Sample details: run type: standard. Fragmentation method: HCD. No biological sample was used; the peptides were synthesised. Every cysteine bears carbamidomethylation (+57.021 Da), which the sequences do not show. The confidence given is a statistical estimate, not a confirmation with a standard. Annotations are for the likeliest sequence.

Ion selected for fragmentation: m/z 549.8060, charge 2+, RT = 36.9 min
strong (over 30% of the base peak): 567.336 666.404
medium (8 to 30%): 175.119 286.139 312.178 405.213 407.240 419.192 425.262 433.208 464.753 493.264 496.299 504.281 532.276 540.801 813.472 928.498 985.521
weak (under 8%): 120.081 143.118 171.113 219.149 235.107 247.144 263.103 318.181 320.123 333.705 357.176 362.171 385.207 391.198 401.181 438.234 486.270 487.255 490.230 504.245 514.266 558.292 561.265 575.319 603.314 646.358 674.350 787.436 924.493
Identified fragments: 120.081 imm(F); 143.118 a2; 171.113 b2; 175.119 y1; 219.149 int. FV-CO; 235.107 int. DF-CO; 247.144 int. FV; 263.103 int. DF; 286.139 b3; 312.178 y2; 318.181 int. FVA; 320.123 int. GDF; 333.705 y6^2; 362.171 int. DFV; 405.213 a4; 407.240 y7^2; 419.192 int. GDFV; 425.262 y3; 433.208 b4; 464.753 y8^2; 493.264 y9^2; 496.299 y4; 504.281 a5; 514.266 b5-H2O; 532.276 b5; 540.801 prec-H2O^2; 567.336 y5; 575.319 a6; 603.314 b6; 646.358 a7; 666.404 y6; 674.350 b7; 787.436 b8; 813.472 y7; 924.493 b9; 928.498 y8; 985.521 y9
Hits:
  LGDFVAALHR (99%)
PTMs: none; Molecular formula: C50H79N15O13; Monoisotopic mass: 1097.5982 Da; Explained intensity: 96%; Backbone bonds with an ion: 9 of 9; Neutral mass: 1097.597 Da; Order taken from the database: none